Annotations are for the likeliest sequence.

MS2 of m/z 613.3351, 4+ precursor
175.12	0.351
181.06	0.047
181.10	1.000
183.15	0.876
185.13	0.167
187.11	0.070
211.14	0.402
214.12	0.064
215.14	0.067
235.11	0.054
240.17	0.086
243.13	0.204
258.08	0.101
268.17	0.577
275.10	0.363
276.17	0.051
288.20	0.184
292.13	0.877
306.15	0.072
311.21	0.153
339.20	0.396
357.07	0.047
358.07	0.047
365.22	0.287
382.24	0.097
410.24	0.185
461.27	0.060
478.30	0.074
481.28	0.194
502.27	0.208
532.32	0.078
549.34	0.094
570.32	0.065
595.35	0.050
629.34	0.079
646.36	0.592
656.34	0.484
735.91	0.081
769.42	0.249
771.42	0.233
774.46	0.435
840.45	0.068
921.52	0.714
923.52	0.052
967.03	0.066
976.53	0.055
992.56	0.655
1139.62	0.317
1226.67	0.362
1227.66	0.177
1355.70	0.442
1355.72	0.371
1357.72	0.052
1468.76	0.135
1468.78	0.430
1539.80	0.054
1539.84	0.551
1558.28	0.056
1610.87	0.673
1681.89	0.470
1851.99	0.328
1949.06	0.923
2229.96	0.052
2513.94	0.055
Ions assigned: y18 = 1949.06, b2 = 292.13, internal PL-28 = 183.15, y7 = 921.52, y14 = 1610.87, y8 = 992.56, y5 = 646.36, internal LPG = 268.17, y13 = 1539.84, b6 = 656.34, y15 = 1681.89, y11 = 1355.70, y6 = 774.46, y12 = 1468.78, internal PL = 211.14, internal QPL = 339.20, b2-17 = 275.10, y10 = 1226.67, y1 = 175.12, y17 = 1851.99, y9 = 1139.62, internal PLPG = 365.22, b7 = 769.42, b4 = 502.27, internal LE = 243.13, internal PGLAAA = 481.28, internal PGLAA = 410.24, internal LA = 185.13, internal PLPGLA = 549.34, y5-17 = 629.34, y4 = 532.32, internal PLPGL = 478.30, internal SFA = 306.15, b8 = 840.45, internal LE-28 = 215.14, y9(2+) = 570.32, internal AAA = 214.12, y7(2+) = 461.27, internal SF = 235.11, internal FK = 276.17
Assignment: YQPLPGLAAALESFAFKNTQKR [99%]
Modified residues: none; Calculated mass: 2449.3118 Da; Mass error: -0.2 ppm; Bonds covered: 17 of 21; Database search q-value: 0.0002; Species: Verticillium dahliae; Neutral mass: 2449.311 Da

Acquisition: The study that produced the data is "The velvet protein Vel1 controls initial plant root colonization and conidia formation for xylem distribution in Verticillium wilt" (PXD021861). The biological source of the sample is Verticillium dahliae JR2. Conditions of this sample: strain: JR2; material: mycelium; medium: potato dextrose medium; time: 72 h growth; extract: GFP-Trap affinity pull-down. Protease used: trypsin. Measured on Q Exactive HF. These are deconvoluted peaks, so an ion of higher charge, the precursor included, can appear at its 1+ m/z.